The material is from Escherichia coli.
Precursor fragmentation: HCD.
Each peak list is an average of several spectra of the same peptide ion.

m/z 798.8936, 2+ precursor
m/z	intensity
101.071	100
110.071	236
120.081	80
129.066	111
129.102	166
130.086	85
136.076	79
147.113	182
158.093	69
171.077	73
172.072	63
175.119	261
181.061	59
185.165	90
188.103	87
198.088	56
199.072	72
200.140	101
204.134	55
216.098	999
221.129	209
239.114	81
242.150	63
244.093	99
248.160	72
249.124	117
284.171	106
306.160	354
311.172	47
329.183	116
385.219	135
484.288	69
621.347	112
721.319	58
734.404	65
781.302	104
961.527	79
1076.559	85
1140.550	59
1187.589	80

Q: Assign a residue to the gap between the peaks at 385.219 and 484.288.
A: With a residue mass of 99.068, valine (V) matches the gap of 99.069.

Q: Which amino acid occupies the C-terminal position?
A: Residue: lysine (K).

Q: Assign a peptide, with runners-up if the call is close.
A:
* TNIQDGSM(ox)LHVTHK (confidence 0.99)

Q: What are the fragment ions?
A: b2 216.098 | H immonium 110.071 | y1 147.113 | y1-H2O 129.102 | y3 385.219 | b3 329.183 | y5 621.347 | y2 284.171 | Q immonium 101.071 | int. QD 244.093 | a2 188.103 | y1-NH3 130.086 | y10-CH4SO 1076.559 | int. TH 239.114 | y9-CH4SO 961.527 | b2-NH3 199.072 | y4 484.288 | int. IQ 242.150 | y10 1140.550 | b2-H2O 198.088 | b3-H2O 311.172

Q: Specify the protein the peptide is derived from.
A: Protein YrdA (yrdA, P0A9W9), residues 58 to 71.